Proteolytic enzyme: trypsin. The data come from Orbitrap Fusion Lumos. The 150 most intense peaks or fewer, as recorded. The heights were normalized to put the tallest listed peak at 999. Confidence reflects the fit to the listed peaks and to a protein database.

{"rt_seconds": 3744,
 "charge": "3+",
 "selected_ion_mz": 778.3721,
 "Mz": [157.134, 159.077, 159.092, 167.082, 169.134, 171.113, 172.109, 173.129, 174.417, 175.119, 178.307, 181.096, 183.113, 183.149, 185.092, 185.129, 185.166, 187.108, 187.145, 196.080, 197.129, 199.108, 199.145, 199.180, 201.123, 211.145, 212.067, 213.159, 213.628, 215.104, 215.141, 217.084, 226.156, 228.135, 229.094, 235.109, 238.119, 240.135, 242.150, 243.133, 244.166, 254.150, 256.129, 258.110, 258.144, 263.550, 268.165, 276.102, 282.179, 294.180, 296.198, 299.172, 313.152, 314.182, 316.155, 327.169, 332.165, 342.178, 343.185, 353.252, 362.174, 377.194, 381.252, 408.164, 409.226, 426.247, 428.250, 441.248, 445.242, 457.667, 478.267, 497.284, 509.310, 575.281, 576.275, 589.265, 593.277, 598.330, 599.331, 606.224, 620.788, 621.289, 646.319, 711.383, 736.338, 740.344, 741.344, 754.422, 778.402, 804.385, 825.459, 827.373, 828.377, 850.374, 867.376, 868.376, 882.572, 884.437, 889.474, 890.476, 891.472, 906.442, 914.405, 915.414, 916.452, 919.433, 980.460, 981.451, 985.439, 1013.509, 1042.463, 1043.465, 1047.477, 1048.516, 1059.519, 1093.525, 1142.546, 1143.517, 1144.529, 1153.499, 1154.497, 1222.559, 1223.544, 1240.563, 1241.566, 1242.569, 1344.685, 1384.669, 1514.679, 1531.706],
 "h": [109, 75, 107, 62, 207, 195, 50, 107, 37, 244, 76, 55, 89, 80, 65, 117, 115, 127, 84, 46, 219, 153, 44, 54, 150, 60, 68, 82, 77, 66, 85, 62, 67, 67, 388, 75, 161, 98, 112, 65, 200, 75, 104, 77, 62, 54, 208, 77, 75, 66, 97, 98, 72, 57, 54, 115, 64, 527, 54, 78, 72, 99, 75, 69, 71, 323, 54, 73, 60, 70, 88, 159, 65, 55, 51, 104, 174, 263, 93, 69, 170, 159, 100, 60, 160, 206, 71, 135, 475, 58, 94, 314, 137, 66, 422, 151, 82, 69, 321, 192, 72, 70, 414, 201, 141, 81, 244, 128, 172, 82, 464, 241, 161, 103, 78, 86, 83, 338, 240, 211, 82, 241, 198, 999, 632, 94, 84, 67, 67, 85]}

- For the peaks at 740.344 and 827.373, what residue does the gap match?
  The two peaks differ by 87.029; this matches serine (S), residue mass 87.032.

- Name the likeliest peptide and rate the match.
  LAM(ox)QEFMLLPTGASSFSEAMR
Chance of being right: 99%

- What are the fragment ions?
  1240.56 is y(12)+, 1241.57 is y(12)+ iso1, 1042.46 is y(10)+, 867.38 is b(7)+, 914.41 is y(8)+, 1143.52 is y(11)+, 827.37 is y(7)+, 980.46 is b(8)+, 175.12 is y(1)+, 1043.47 is y(10)+ iso1, 1222.56 is y(12)-H2O+, 1144.53 is y(11)+ iso1, 268.17 is b(3)-CH4SO+, 740.34 is y(6)+, 915.41 is y(8)+ iso1, 1223.54 is y(12)-NH3+, 593.28 is y(5)+, 985.44 is y(9)+, 620.79 is y(12)++, 238.12 is internal PTG-H2O, 736.34 is b(6)+, 621.29 is y(12)++ iso1, 868.38 is b(7)+ iso1, 828.38 is y(7)+ iso1, 185.13 is b(2)+, 327.17 is internal PTGA, 157.13 is a(2)+, 589.27 is b(5)+, 256.13 is internal PTG, 377.19 is y(3)+, 1242.57 is y(12)+ iso2, 741.34 is y(6)+ iso1, 332.17 is b(3)+

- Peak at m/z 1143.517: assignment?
  Ion y(11)+ is the peak at m/z 1143.517: the last 11 residues (TGASSFSEAMR), charge 1+.

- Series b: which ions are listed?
  b2, b3, b5, b6, b7 and b8.